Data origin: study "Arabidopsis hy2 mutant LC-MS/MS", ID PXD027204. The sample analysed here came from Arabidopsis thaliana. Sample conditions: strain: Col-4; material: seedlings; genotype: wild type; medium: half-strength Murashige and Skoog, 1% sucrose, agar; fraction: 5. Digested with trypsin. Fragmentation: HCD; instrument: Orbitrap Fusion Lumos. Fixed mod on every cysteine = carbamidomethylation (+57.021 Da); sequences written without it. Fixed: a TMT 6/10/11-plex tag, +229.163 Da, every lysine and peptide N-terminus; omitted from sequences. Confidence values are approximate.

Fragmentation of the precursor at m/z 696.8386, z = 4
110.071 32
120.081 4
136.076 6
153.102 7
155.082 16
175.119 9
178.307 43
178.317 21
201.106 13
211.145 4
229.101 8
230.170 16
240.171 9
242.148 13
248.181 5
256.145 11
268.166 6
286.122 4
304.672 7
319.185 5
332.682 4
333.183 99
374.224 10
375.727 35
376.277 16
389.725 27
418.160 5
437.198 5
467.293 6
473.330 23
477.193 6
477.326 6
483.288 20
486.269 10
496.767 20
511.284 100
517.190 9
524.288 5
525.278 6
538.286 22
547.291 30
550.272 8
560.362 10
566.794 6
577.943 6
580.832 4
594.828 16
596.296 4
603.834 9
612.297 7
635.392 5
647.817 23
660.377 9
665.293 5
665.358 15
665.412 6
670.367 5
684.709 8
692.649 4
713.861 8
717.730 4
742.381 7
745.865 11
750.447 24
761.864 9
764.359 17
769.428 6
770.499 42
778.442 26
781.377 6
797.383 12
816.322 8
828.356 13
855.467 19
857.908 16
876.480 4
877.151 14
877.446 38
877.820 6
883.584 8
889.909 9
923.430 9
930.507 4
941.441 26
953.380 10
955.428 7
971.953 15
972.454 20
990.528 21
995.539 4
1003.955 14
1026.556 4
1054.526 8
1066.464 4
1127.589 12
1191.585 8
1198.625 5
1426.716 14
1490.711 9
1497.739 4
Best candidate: SGHPGLPMGCAPMAHILYDEVM(+15.99)R
Confidence: 0.99
Formula: C117[13C]4H191N32[15N]O34S4 | Calculated mass: 2783.3219 Da | Precursor error: +1.2 ppm | Explained intensity: 61% | Bonds covered: 17 of 22 | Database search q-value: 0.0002 | Order not shown by the fragments: S1-G2, G9-C10, P12-M13, E20-M22
Annotation:
imm(H) 110.071
imm(Y) 136.076
int. PG 155.082
y1 175.119
int. PM-CO 201.106
int. LP 211.145
int. PM 229.101
whole tag 230.170
b3++ 256.145
int. PGL 268.166
int. PMG 286.122
b4++ 304.672
b5++ 333.183
b2 374.224
b6++ 389.725
int. PMAH 437.198
a3 483.288
y4-CH4SO 486.269
b3 511.284
int. PMGCA 517.190
y4 550.272
y9++ 596.296
b10++ 612.297
b11++ 647.817
y5 665.293
b5 665.358
y12-CH4SO++ 713.861
y12++ 745.865
a6 750.447
b13++ 761.864
y6-CH4SO 764.359
b6 778.442
y13++ 781.377
b14++ 797.383
y6 828.356
y15-CH4SO++ 857.908
y7-CH4SO 877.446
y15++ 889.909
y7-H2O 923.430
y7 941.441
y16++ 955.428
y17-CH4SO++ 971.953
y17-CH4SO++ isotope 972.454
y8-CH4SO 990.528
y17++ 1003.955
y8 1054.526
y9-CH4SO 1127.589
y9 1191.585
y10-CH4SO 1198.625
y12-CH4SO 1426.716
y12 1490.711